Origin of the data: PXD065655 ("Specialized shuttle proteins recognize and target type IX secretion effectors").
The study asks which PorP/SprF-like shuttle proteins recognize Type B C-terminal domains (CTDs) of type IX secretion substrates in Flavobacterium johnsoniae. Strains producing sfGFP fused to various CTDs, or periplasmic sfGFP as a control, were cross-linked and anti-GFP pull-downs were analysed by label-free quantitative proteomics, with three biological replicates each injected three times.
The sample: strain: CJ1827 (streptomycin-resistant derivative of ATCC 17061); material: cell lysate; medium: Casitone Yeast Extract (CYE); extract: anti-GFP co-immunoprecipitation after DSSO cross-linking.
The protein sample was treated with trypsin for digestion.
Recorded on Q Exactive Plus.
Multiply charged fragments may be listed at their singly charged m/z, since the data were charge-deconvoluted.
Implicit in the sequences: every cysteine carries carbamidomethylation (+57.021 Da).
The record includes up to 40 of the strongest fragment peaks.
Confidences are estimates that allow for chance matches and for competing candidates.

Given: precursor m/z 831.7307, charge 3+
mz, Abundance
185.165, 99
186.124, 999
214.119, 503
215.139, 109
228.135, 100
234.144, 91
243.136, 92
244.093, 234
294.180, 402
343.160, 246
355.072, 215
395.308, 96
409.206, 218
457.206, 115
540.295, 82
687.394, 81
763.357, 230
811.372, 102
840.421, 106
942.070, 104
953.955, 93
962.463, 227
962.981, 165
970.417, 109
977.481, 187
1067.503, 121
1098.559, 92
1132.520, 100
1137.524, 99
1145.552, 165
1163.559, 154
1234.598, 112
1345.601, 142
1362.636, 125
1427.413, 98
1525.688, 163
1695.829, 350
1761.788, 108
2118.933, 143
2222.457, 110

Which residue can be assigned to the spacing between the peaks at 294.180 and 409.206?
The residue mass of aspartate (D) is 115.027, which matches the gap of 115.026.

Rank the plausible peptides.
NVENINNGLYQAGEHFQGVDFK
Confidence in the match: 0.99
Alternatives: none found

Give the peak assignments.
mz,ion
186.124,a2
214.119,b2
228.135,internal NI
244.093,internal EN
294.180,y2
343.160,b3
409.206,y3
457.206,b4
763.357,y13++
811.372,y14-NH3++
840.421,y7
953.955,y17-NH3++
962.463,y17++
977.481,y8
1067.503,y19-NH3++
1145.552,y10-H2O
1163.559,y10
1234.598,y11
1345.601,y12-NH3
1362.636,y12
1525.688,y13
1695.829,y15